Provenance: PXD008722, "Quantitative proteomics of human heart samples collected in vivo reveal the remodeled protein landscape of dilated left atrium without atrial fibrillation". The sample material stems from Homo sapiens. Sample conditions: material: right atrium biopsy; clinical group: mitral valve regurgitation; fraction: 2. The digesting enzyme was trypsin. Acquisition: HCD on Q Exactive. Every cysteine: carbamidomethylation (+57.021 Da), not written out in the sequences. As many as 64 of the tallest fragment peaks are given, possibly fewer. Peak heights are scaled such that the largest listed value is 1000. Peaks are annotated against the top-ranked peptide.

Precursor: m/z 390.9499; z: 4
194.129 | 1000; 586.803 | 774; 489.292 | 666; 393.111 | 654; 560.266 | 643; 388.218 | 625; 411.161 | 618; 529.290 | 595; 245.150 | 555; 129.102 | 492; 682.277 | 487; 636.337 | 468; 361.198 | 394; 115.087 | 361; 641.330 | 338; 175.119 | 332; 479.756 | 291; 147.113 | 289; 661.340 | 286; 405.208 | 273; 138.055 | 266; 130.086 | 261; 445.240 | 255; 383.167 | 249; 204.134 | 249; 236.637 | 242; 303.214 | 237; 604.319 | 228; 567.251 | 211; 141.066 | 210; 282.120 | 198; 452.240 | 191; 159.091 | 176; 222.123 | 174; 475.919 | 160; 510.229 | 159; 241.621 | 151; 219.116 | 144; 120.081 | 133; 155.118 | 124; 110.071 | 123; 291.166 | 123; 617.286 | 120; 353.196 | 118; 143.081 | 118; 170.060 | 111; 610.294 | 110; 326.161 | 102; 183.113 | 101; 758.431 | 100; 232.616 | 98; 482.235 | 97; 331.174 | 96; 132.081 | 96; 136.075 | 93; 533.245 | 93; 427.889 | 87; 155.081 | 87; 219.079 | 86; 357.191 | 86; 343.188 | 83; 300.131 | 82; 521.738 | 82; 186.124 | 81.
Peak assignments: y1 +R (175.119) | y3 +TE (405.208) | y5 +PD (617.286) | y8 2+ +GRK (479.756) | y9 2+ +V (529.290) | y9 3+ (353.196) | y10 2+ +D (586.803) | y11 2+ +V (636.337) | b2 +AA (143.081) | a2 (115.087)
Candidate peptides:
  AAM(+15.99)VDVGRKPDTER: firm, 99%
Chemical formula: C63H109N21O23S
Calculated monoisotopic mass: 1559.7726 Da
Mass error: -1.3 ppm
Protein match: Molybdenum cofactor biosynthesis protein 1 (MOCS1, Q9NZB8)
Residues the ladder does not order: G7-K9, P10-D11, T12-E13